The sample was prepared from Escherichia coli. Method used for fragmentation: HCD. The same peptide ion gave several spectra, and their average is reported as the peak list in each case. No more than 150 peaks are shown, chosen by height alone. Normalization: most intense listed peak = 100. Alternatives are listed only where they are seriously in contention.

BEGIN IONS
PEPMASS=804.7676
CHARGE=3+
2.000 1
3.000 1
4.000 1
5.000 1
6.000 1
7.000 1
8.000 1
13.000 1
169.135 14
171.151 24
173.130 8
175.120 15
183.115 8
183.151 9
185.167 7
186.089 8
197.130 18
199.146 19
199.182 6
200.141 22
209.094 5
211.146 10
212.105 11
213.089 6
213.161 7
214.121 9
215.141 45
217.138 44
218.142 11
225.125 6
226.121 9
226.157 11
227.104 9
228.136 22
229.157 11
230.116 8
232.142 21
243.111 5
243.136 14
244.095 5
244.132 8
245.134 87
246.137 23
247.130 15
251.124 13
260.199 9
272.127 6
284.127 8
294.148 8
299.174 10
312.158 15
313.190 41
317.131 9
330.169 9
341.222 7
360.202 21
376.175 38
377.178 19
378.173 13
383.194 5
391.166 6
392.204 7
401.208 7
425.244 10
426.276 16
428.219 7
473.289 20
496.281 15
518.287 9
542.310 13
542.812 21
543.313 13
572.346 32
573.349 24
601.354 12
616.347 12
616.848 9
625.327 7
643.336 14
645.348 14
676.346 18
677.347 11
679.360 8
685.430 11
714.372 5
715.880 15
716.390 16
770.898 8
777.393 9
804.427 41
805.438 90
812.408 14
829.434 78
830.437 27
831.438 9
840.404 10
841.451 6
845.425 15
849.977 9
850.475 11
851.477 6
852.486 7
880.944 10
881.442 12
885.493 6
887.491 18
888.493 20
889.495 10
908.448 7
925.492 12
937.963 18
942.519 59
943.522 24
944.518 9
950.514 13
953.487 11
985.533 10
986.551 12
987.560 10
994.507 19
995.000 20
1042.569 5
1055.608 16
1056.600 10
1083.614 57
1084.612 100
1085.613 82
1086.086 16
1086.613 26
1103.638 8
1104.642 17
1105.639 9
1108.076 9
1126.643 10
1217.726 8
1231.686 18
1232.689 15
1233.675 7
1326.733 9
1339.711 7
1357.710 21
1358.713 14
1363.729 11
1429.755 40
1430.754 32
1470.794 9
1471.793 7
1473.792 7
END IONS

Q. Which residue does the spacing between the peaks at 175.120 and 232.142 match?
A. That is a gap of 57.022, so it matches glycine (G) (residue mass 57.021).

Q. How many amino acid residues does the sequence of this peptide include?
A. 22 amino acid residues.

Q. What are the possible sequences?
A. EISLAEAPKFAEAIINNQIQGR
Est. probability: 99%
Not ruled out: none in contention

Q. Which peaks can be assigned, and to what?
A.
  175.120 y1
  215.141 a2
  225.125 b2-H2O
  232.142 y2
  243.136 b2
  272.127 internal-AEA
  299.174 internal-IQG
  312.158 b3-H2O
  330.169 b3
  341.222 internal-IIN
  360.202 y3
  401.208 internal-SLAE
  425.244 b4-H2O
  473.289 y4
  496.281 b5-H2O
  601.354 y5
  625.327 b6-H2O
  643.336 b6
  679.360 b13++
  714.372 b7
  812.408 y7-NH3
  829.434 y7
  830.437 y7 13C
  831.438 y7 13C2
  849.977 y15++
  850.475 y15++ 13C
  885.493 y16++
  925.492 y8-NH3
  942.519 y8
  943.522 y8 13C
  944.518 y8 13C2
  985.533 y18++
  1055.608 y9
  1056.600 y9 13C
  1126.643 y10
  1326.733 y12
  1339.711 b13-H2O
  1357.710 b13
  1358.713 b13 13C
  1470.794 b14
  1471.793 b14 13C
  1473.792 y13